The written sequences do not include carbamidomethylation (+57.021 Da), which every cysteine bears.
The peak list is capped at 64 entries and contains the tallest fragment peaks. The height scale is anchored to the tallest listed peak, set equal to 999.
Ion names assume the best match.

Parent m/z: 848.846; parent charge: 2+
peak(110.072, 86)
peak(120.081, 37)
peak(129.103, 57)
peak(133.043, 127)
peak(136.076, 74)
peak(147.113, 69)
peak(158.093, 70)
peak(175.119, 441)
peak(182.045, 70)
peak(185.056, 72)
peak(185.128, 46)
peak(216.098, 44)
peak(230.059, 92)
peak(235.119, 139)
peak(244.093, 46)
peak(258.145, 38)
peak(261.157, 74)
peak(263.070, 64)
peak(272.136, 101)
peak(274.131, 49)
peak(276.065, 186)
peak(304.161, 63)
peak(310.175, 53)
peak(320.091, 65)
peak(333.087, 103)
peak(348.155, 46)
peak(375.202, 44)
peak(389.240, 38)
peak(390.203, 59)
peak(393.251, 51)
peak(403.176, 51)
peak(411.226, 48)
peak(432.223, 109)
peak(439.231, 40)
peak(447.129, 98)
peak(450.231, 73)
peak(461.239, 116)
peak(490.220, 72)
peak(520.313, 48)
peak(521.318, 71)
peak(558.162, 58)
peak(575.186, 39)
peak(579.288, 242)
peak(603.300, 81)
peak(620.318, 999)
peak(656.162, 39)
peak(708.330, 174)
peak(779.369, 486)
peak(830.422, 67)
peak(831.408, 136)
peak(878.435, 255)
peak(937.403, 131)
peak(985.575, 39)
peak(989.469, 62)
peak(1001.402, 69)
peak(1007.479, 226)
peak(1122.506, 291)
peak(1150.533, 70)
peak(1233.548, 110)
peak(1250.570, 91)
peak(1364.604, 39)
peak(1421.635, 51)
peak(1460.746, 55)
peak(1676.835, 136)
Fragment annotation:
  175.119 y1 +R
  304.161 y2 +E
  432.223 y3 +Q
  579.288 y4 +F
  708.330 y5 +E
  779.369 y6 +A
  878.435 y7 +V
  1007.479 y8 +E
  1122.506 y9 +D
  1250.570 y10 +Q
  1364.604 y11 +N
  1421.635 y12 +G
  276.065 b2 +CN[Deamidated]
  333.087 b3 +G
  447.129 b4 +N
  575.186 b5 +Q
  158.093 y1-NH3
  989.469 y8-H2O
  1233.548 y10-NH3
  558.162 b5-NH3
  133.043 a1
  216.098 int QD-CO
  244.093 int QD
  348.155 int AEF
  120.081 imm. F
Top candidate: CN[Deamidated]GNQDEVAEFQER
How sure: 0.99
Mods: deamidation on N2; Share of listed intensity explained: 49%; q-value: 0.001; Protein: Alpha 1,6-fucosyltransferase (R4L884); Protein positions: 30-43; Protein's organism: Spodoptera frugiperda; Residues the ladder does not order: C1-N2

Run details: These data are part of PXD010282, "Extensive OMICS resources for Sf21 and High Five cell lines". Species listed for the study: Spodoptera frugiperda and Trichoplusia ni. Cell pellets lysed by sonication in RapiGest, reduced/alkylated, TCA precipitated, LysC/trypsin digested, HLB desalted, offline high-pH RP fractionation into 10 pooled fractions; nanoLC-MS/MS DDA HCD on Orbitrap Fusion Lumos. Sample conditions: strain: Sf21; material: cells; extract: tryptic peptides, high pH reversed-phase prefractionated; method: MaxQuant Andromeda peak list, HCD FTMS. Cleaved with trypsin. The software merged each recognised isotope cluster into one peak at charge 1.